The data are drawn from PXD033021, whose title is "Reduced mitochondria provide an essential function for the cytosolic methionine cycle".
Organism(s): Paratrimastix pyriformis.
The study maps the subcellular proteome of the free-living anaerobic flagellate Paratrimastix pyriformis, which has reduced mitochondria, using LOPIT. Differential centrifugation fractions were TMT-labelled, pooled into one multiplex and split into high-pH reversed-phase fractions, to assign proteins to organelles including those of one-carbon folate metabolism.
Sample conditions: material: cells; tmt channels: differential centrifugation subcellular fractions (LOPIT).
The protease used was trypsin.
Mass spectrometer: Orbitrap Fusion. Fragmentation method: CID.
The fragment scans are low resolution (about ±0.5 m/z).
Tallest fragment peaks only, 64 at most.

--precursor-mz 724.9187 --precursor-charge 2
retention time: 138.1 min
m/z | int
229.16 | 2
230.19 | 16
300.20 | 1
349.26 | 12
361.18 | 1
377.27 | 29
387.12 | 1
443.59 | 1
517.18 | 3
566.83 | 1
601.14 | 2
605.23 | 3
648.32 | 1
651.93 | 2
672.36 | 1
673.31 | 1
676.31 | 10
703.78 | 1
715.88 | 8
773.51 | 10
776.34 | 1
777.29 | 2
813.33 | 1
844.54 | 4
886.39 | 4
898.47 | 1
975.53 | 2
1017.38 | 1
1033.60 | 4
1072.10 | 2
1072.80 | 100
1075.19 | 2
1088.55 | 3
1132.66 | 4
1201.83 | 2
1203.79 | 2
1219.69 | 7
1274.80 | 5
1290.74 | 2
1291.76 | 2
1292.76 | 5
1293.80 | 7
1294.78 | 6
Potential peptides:
1. (tmt)-FPMAPLFVAAR [firm]
Monoisotopic mass: 1447.8213 Da
Share of listed intensity explained: 72%
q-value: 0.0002
Taxon: Paratrimastix pyriformis
Residues the ladder does not order: A4-L6
Peak identities: {"a1": 349.26, "b1": 377.27, "b3": 605.23, "b4 or y6": 676.31, "parent-H2O++": 715.88, "y7 or b5": 773.51, "y8": 844.54, "b6": 886.39, "y9": 975.53, "b7": 1033.60, "y10": 1072.80, "b8": 1132.66, "b9": 1203.79, "b10": 1274.80}